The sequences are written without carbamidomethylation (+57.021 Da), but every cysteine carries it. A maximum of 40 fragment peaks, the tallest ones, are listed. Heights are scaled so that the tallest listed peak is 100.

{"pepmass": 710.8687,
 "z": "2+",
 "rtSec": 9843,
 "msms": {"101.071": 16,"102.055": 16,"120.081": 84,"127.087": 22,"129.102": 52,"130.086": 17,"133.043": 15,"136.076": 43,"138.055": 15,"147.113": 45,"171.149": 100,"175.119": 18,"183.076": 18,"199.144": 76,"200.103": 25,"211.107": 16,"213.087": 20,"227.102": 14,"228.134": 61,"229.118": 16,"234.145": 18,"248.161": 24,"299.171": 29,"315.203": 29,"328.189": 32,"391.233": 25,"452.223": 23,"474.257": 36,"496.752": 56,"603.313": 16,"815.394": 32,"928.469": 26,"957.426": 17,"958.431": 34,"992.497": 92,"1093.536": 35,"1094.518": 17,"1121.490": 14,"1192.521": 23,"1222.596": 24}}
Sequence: VVETPGCLIYNR [good, 90%]
Precursor error: +3.4 ppm; Intensity explained: 41%; Cleavages seen: 5 of 11; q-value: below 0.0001; Protein match: Queuine tRNA-ribosyltransferase accessory subunit 2 (TRIADDRAFT_53275, B3RNT0); Residues: 26-37; Precursor neutral mass: 1419.723 Da
Explained peaks: Imm-E = 102.055, Imm-C(cam) = 133.043, Imm-Y = 136.076, a2 = 171.149, y1 = 175.119, b2 = 199.144, b3 = 328.189, y3 = 452.223, y8++ = 496.752, y8 = 992.497, y9 = 1093.536, y10 = 1222.596

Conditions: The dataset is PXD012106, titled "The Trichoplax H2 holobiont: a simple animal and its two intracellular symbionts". Source species: Trichoplax sp. H2. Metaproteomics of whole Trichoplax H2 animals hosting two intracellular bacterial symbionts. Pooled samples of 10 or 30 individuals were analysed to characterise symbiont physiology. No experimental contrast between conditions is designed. Experimental condition: material: whole animals. The digestion used trypsin. Peptides were fragmented with HCD and the spectra were recorded on Q Exactive.